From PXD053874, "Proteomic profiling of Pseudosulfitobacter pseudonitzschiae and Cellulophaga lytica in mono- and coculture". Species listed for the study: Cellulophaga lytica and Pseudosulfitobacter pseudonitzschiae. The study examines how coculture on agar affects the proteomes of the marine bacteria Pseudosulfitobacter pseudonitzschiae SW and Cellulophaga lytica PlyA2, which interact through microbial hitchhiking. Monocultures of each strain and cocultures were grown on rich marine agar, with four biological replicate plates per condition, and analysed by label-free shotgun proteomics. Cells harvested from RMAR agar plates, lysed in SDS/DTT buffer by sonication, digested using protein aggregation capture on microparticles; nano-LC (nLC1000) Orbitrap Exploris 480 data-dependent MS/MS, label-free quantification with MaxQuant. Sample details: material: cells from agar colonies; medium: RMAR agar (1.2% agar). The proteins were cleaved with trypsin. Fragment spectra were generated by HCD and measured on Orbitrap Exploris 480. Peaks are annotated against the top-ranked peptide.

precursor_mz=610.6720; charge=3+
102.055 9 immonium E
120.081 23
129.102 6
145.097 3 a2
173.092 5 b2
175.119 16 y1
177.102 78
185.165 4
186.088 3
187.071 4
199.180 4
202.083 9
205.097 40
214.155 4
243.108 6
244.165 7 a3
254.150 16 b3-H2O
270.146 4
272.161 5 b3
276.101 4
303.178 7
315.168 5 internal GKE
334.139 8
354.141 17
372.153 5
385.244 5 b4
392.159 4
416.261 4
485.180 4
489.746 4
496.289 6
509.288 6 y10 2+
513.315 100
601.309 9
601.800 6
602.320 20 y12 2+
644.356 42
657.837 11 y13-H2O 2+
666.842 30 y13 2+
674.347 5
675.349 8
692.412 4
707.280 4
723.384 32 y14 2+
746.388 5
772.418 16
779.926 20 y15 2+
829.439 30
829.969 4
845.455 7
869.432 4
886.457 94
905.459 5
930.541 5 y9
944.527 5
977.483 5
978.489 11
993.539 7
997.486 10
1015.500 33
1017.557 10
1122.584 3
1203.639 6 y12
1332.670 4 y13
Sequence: ATVLIEGESGTGKELVAR
Probability: 0.90
Alternative assignments: none
Mods: none
Molecular formula: C78H136N22O28
Monoisotopic mass: 1828.9894 Da
Bonds covered: 8 of 17
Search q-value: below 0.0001
From protein: Two component, sigma54 specific, transcriptional regulator, Fis family (Celly_1159, F0RFN9)
Protein positions: 166-183
Measured neutral mass: 1828.994 Da